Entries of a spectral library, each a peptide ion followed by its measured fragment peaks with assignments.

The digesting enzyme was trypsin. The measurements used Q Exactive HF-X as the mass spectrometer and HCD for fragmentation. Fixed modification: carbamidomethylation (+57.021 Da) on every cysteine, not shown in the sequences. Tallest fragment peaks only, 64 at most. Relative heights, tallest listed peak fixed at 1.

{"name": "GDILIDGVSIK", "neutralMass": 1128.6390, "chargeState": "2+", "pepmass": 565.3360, "ions": [[101.073,0.069],[104.055,0.073],[106.051,0.068],[127.052,0.037],[128.109,0.036],[129.104,0.219,"y_1-H2O"],[130.088,0.103,"y_1-NH3"],[136.078,0.449],[147.115,0.222,"y_1"],[173.058,0.057,"b_2"],[173.131,1.000],[178.089,0.063],[185.168,0.036],[199.184,0.182],[201.126,0.504],[215.142,0.075],[218.154,0.036],[223.111,0.143],[226.159,0.035],[227.179,0.113],[229.122,0.117],[240.138,0.069],[251.106,0.082],[258.149,0.138,"a_3"],[260.201,0.070,"y_2"],[286.144,0.605,"b_3"],[317.221,0.037],[341.151,0.048],[342.207,0.043,"int DIL"],[343.166,0.059],[347.234,0.219,"y_3"],[353.224,0.047],[359.270,0.038],[371.235,0.066,"a_4"],[399.230,0.160,"b_4"],[454.244,0.054],[501.289,0.057],[503.326,0.224,"y_5"],[556.330,0.063,"precursor-H2O^2"],[556.823,0.052,"precursor-NH3^2"],[560.362,0.046],[571.280,0.045],[585.322,0.038],[588.345,0.059],[618.355,0.416,"y_6"],[673.442,0.041],[674.447,0.050],[684.366,0.036,"b_7"],[701.432,0.161],[717.389,0.049],[731.440,0.665,"y_7"],[741.430,0.040],[744.484,0.056],[745.483,0.087],[830.473,0.195],[844.526,0.397,"y_8"],[877.524,0.065],[878.524,0.090],[887.497,0.049],[904.511,0.064],[929.544,0.409],[964.561,0.042],[965.558,0.100],[1001.565,0.134]]}
Estimated probability: 99%

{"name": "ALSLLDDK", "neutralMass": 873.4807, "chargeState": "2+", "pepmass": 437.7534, "ions": [[104.055,0.014],[120.082,0.014],[129.104,0.044,"y_1-H2O"],[130.088,0.020,"y_1-NH3"],[131.083,0.014],[143.120,0.052],[147.115,0.052,"y_1"],[157.136,0.427,"a_2"],[159.115,0.115],[171.115,0.013],[173.131,0.063],[175.122,0.025],[183.116,0.030],[185.131,0.133,"b_2"],[185.168,0.670],[187.111,0.063],[189.115,0.014],[201.126,0.098],[213.163,0.170],[217.139,0.014],[254.154,0.019,"b_3-H2O"],[255.148,0.086],[262.143,0.137,"y_2"],[272.174,0.039],[282.186,0.030],[283.188,0.039],[289.191,0.019],[300.197,0.016],[300.947,0.021],[301.201,0.022],[314.212,0.015,"int LSL"],[324.196,0.019],[344.150,0.021,"int LDD"],[371.736,0.012],[377.172,0.091,"y_3"],[386.263,0.016],[387.268,0.017],[402.280,0.028],[429.240,0.015,"precursor-NH3^2"],[472.297,0.056],[473.298,0.139],[474.300,0.166],[490.258,0.106,"y_4"],[533.322,0.031],[544.269,0.014],[572.368,0.046],[573.370,0.075],[603.342,0.051,"y_5"],[643.392,0.027],[646.405,0.026],[658.399,0.055],[659.400,0.302],[660.403,0.747],[661.405,1.000],[670.386,0.014],[671.391,0.020],[672.371,0.015,"y_6-H2O"],[687.432,0.019],[690.377,0.320,"y_6"],[700.361,0.016],[703.412,0.020],[759.469,0.039],[760.476,0.110],[775.406,0.013]]}
Estimated probability: 99%

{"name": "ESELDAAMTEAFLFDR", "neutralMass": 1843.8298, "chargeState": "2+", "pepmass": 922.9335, "ions": [[102.057,0.236,"a_1"],[117.104,0.194],[120.083,0.278,"imm F"],[133.088,0.142],[136.078,0.195],[147.114,0.084],[175.121,0.298,"y_1"],[187.146,0.090],[199.074,0.201,"b_2-H2O"],[215.142,0.115,"int EL-CO"],[217.084,0.140,"b_2"],[230.081,0.095],[232.114,0.181],[243.083,0.125],[243.137,0.090,"int EL"],[246.131,0.151],[258.112,0.179,"int DAA"],[260.110,1.000],[273.123,0.084,"y_2-NH3"],[274.126,0.135,"int AAM"],[282.184,0.339],[290.149,0.137,"y_2"],[300.938,0.456],[310.106,0.142],[328.118,0.389,"b_3-H2O"],[346.129,0.393,"b_3"],[358.167,0.105,"int ELD"],[373.196,0.474],[377.148,0.087],[419.434,0.098],[421.196,0.085],[437.220,0.189,"y_3"],[441.206,0.109,"b_4-H2O"],[445.199,0.086,"int SELD"],[520.282,0.083],[550.306,0.233,"y_4"],[556.231,0.187,"b_5-H2O"],[603.300,0.092],[619.307,0.094],[627.270,0.187,"b_6-H2O"],[683.305,0.094],[697.373,0.193,"y_5"],[716.323,0.153,"b_7"],[768.420,0.300,"y_6"],[787.462,0.095],[897.464,0.290,"y_7"],[904.447,0.162],[998.511,0.697,"y_8"],[1010.546,0.083],[1049.039,0.124],[1049.518,0.085],[1104.058,0.136],[1129.550,0.810,"y_9"],[1200.587,0.730,"y_10"],[1236.586,0.304],[1237.600,0.631],[1271.630,0.320,"y_11"],[1323.627,0.102],[1324.641,0.376],[1325.626,0.192],[1386.648,0.443,"y_12"],[1471.702,0.253],[1499.749,0.126,"y_13"],[1584.779,0.144]]}
Estimated probability: 99%